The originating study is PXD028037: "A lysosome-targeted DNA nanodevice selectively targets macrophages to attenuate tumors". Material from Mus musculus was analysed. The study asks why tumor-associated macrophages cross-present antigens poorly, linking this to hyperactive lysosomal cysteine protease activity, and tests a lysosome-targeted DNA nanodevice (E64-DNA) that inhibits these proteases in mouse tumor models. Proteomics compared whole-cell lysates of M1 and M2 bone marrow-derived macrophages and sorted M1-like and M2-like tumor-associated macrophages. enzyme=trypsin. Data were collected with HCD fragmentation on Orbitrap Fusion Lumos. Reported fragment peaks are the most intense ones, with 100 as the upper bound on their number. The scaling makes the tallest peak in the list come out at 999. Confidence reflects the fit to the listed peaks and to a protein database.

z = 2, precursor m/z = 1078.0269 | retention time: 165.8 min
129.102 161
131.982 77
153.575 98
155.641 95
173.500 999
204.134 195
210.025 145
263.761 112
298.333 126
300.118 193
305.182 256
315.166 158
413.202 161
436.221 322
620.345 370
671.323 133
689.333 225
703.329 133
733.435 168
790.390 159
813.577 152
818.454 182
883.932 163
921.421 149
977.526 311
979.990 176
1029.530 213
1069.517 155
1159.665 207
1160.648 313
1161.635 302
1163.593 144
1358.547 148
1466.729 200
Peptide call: KADC[Carbamidomethyl]TITMADSDLLALMTGK - almost certain
Modifications: carbamidomethylation on C4
Chemical formula: C89H155N23O32S3
Monoisotopic mass: 2154.0371 Da
Precursor error: +1.0 ppm
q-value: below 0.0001
From protein: Sterol carrier protein 2 (Scp2, P32020)
Protein's organism: Mus musculus
Measured neutral mass: 2154.039 Da
Stretches of unproven order: K1-D3, C4-I6, D10-L13, A15-L16, G19-K20
Peak identities: 129.102 (y1-H2O+), 204.134 (y2+), 305.182 (y3+), 315.166 (b3+), 436.221 (y4+), 620.345 (y6+), 671.323 (b6-H2O+), 689.333 (b6+), 733.435 (y7+), 790.390 (b7+), 921.421 (b8+), 1069.517 (p-NH3++), 1163.593 (y11+), 1466.729 (y14+)